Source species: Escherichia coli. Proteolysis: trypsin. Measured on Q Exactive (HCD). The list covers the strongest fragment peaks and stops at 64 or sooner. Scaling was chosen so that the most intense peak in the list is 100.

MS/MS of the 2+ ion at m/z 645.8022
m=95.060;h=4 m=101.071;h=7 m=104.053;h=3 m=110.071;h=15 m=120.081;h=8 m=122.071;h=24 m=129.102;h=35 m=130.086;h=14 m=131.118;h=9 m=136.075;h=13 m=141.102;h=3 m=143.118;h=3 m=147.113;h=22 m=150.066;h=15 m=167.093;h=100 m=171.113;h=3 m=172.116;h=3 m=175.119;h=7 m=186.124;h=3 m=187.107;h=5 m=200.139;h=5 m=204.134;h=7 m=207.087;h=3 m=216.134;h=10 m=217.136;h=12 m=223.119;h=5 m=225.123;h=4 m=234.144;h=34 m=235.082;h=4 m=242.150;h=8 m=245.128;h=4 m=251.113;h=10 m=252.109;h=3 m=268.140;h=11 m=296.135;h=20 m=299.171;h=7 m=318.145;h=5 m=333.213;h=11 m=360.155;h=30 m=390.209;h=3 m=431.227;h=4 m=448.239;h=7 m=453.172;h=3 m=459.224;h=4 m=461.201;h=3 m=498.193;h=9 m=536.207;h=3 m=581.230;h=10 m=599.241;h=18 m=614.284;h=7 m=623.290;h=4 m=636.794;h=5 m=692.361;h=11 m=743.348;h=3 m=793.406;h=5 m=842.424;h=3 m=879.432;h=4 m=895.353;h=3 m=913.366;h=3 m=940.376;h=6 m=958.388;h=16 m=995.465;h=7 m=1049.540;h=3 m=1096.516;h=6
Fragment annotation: 147.11 [y1] | 234.14 [y2] | 333.21 [y3] | 448.24 [y4] | 692.36 [y6] | 793.41 [y7] | 995.47 [y9] | 1096.52 [y10] | 296.14 [b2] | 498.19 [b4] | 599.24 [b5] | 958.39 [b8] | 129.10 [y1-18] | 130.09 [y1-17] | 216.13 [y2-18] | 581.23 [b5-18] | 940.38 [b8-18] | 167.09 [a1] | 268.14 [a2] | 636.79 [precursor-18^2] | 187.11 [internal VS] | 245.13 [internal PF] | 360.16 [internal PFD] | 459.22 [internal PFDV] | 461.20 [internal DTPF] | 110.07 [immonium H] | 120.08 [immonium F]
Peptide: [Carbamidomethyl]-HTSDTPFDVSK, moderate, 70% or H[Carbamidomethyl]TSDTPFDVSK, very low, 20%